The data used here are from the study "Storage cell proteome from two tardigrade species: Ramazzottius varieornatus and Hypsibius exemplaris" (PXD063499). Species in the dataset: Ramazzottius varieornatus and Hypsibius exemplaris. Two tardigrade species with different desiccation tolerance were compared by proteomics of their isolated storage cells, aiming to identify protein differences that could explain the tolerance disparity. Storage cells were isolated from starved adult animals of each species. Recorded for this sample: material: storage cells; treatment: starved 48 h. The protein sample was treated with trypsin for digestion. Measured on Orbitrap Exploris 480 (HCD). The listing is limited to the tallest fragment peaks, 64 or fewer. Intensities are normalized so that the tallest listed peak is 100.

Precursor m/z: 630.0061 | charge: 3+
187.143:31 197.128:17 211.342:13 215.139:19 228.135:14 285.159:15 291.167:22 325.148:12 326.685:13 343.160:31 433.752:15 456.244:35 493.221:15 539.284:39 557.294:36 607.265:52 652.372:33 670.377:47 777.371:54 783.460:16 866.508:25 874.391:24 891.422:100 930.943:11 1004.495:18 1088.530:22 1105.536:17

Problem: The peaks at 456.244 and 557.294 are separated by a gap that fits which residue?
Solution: The separation is 101.050, consistent with threonine (T) at residue mass 101.048.

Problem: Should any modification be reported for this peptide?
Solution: No modification to report.

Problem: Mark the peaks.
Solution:
291.167 y3+ +SGK
493.221 y5+ +SD
607.265 y6+ +N
777.371 y8+ +GI
891.422 y9+ +N
1004.495 y10+ +L
1105.536 y11+ +T
343.160 b4+
456.244 b5+ +I
557.294 b6+ +T
670.377 b7+ +L
783.460 b8+ +L
874.391 y9-NH3+
1088.530 y11-NH3+
325.148 b4-H2O+
539.284 b6-H2O+
652.372 b7-H2O+
866.508 b9-H2O+
187.143 int IT-CO
197.128 int IT-H2O
215.139 int IT
228.135 int LN

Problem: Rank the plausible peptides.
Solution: PSSAITLLTLNGINSDSGK
Match probability: 99%

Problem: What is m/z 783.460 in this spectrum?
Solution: The peak at m/z 783.460 is the ion b8+, which here means the first 8 residues (PSSAITLL), charge 1+.